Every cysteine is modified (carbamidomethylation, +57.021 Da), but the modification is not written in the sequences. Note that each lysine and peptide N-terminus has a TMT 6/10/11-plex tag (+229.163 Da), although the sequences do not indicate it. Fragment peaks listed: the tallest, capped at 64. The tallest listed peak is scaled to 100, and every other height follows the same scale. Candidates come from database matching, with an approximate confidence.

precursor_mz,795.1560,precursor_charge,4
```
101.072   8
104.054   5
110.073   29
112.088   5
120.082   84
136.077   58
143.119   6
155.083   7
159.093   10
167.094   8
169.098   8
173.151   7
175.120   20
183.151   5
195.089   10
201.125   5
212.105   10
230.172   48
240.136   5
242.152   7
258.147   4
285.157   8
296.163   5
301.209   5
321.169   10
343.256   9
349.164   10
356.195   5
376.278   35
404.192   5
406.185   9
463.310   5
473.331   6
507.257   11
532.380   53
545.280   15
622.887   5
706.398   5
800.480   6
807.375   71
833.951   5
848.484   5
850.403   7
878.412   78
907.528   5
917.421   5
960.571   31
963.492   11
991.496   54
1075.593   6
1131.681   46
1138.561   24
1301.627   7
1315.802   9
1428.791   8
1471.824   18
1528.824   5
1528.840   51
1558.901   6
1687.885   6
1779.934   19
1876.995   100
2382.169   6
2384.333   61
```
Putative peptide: AEDFDAIFYPGGHGPLWDLAEDKR (prob. 0.99)
PTMs: only the fixed ones
Monoisotopic mass: 3176.5973 Da
Matched intensity: 70%
Cleavages seen: 14 of 23
Organism: Cupriavidus necator
Neutral mass: 3176.595 Da
Identified fragments:
110.07 imm H
112.09 imm R-NH3
120.08 imm F
136.08 imm Y
155.08 internal PG
159.09 imm W
167.09 internal GH-CO
175.12 y1
195.09 internal GH
212.11 internal PGG
230.17 cleaved tag
301.21 b1
349.16 internal PGGH
406.19 internal PGGHG
532.38 y2
545.28 b3
807.38 b5
878.41 b6
960.57 y6
991.50 b7
1075.59 y7
1138.56 b8
1301.63 b9
1471.82 y10
1528.84 y11
1779.93 y14
1877.00 y15

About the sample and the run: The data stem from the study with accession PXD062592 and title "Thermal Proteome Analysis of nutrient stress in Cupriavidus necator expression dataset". Sample species: Cupriavidus necator H16. Sample conditions: strain: H16; material: cells. enzyme=trypsin. Source instrument: Q Exactive. Fragment peaks have been charge-reduced to 1+ wherever their charge could be determined.